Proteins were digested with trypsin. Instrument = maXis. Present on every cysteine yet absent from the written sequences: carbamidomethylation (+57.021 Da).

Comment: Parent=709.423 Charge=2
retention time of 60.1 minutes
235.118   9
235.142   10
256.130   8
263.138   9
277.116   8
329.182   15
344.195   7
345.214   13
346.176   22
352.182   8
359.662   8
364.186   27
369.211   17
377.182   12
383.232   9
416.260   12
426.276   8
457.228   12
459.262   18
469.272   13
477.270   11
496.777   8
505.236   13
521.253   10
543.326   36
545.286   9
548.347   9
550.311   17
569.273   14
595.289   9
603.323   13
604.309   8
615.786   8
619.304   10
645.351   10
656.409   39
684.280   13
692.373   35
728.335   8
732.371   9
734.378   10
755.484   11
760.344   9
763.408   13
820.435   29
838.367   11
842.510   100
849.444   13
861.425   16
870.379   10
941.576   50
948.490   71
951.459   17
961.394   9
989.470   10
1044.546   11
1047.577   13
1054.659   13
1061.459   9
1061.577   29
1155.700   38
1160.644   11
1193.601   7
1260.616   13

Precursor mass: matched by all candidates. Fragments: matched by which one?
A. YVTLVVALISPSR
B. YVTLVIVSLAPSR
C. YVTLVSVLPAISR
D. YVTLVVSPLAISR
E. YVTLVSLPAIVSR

Choose C, YVTLVSVLPAISR. b and y ions matched: 7 for A, 8 for B, 10 for C, 8 for D and 8 for E.

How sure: 0.99
Assignments: 842.510 [y8]; 941.576 [y9]; 656.409 [y6]; 1155.700 [y11]; 543.326 [y5]; 364.186 [b3]; 346.176 [b3-H2O]; 459.262 [b4-H2O]; 369.211 [internal-PAIS]; 1054.659 [y10]; 755.484 [y7]; 477.270 [b4]; 235.142 [a2]; 263.138 [b2]